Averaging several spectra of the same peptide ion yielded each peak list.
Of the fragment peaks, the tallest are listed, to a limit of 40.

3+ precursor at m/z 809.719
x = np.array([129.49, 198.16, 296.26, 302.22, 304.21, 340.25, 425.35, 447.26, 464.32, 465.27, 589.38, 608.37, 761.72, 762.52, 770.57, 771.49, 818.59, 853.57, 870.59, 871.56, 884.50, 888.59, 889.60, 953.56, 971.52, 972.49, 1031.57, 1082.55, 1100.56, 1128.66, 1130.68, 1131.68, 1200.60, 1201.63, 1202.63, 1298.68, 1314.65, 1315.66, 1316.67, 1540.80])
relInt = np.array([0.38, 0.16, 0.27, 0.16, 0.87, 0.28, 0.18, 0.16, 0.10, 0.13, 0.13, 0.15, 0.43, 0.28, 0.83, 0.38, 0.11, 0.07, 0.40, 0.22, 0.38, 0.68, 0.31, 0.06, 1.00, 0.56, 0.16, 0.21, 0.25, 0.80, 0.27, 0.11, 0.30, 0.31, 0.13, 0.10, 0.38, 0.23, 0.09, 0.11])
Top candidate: ETAYKPVVPQNTQSNYSTDER (confidence 90%)
PTMs: none | Theoretical neutral mass: 2426.1350 Da | Explained intensity: 56% | Bonds covered: 8 of 20 | Residues whose order the peaks leave open: E1-A3, K5-V8, P9-Q10, T12-Q13, N15-D19, E20-R21
Fragment matches: {"971.52": "y8", "304.21": "y2", "770.57": "y13^2 or y6", "888.59": "b8", "972.49": "y8 iso1", "870.59": "b8-H2O", "884.50": "y7", "1314.65": "y11", "889.60": "b8 iso1", "1200.60": "y10", "1315.66": "y11 iso1", "1082.55": "y9-NH3", "302.22": "b3", "447.26": "b4-H2O", "465.27": "b4", "589.38": "y5-H2O", "953.56": "y8-H2O"}

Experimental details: The sample is from Zea mays. Method used for fragmentation: HCD. The fragment scans are low resolution (about ±0.5 m/z).